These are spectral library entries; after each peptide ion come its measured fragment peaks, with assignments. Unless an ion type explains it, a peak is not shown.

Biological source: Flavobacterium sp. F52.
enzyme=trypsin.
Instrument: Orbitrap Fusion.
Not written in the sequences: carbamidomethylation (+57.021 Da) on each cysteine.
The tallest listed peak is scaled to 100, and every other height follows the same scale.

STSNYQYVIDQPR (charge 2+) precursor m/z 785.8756
272.173 42 [y2]; 400.228 32 [y3]; 406.171 15 [NYQ internal]; 493.203 12 [SNYQ internal]; 515.254 46 [y4]; 536.195 21 [b5-NH3];
553.221 54 [b5]; 628.340 79 [y5]; 648.312 15 [y10²⁺]; 664.260 11 [b6-NH3]; 691.835 46 [y11²⁺]; 727.403 100 [y6];
733.854 13 [y12-NH3²⁺]; 777.364 81 [precursor-NH3²⁺]; 827.317 18 [b7-NH3]; 890.474 70 [y7]; 1018.534 50 [y8]; 1181.608 11 [y9]
Match probability: 0.99

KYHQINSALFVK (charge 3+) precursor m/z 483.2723
246.182 40 [y2]; 266.125 24 [HQ internal]; 270.634 22 [b4-NH3²⁺]; 272.160 34 [SAL internal]; 279.145 33 [b4²⁺]; 301.129 22 [YH internal];
384.196 50 [b6-NH3²⁺]; 386.204 14 [INSA internal]; 393.250 80 [y3]; 411.212 22 [b3-H2O]; 412.195 38 [b3-NH3]; 427.709 18 [b7-NH3²⁺];
429.185 31 [YHQ internal]; 429.222 61 [b3]; 436.218 18 [b7²⁺]; 446.266 21 [y8²⁺]; 462.737 27 [b8-H2O²⁺]; 471.740 37 [b8²⁺];
477.596 31 [precursor-NH3³⁺]; 506.331 100 [y4]; 539.265 16 [b4-H2O]; 540.252 73 [b4-NH3]; 557.280 96 [b4]; 577.368 38 [y5];
652.356 15 [b5-H2O]; 653.335 38 [b5-NH3]; 664.400 55 [y6]; 670.368 23 [b5]; 761.426 20 [y7-NH3]; 778.441 88 [y7];
942.479 20 [b8]
Match probability: 0.99

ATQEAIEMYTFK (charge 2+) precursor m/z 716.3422
283.139 23 [b3-H2O]; 374.172 15 [IEM internal]; 395.228 29 [y3]; 430.192 25 [b4]; 466.233 16 [y7²⁺]; 501.229 27 [b5];
558.291 17 [y4]; 621.297 70 [y10-H2O²⁺]; 630.299 44 [y10²⁺]; 630.805 47 [y10²⁺ iso1]; 689.330 47 [y5]; 707.348 47 [precursor-H2O²⁺];
707.836 91 [precursor-NH3²⁺]; 818.374 100 [y6]; 931.453 47 [y7]; 1002.491 34 [y8]; 1131.534 31 [y9]
Match probability: 0.99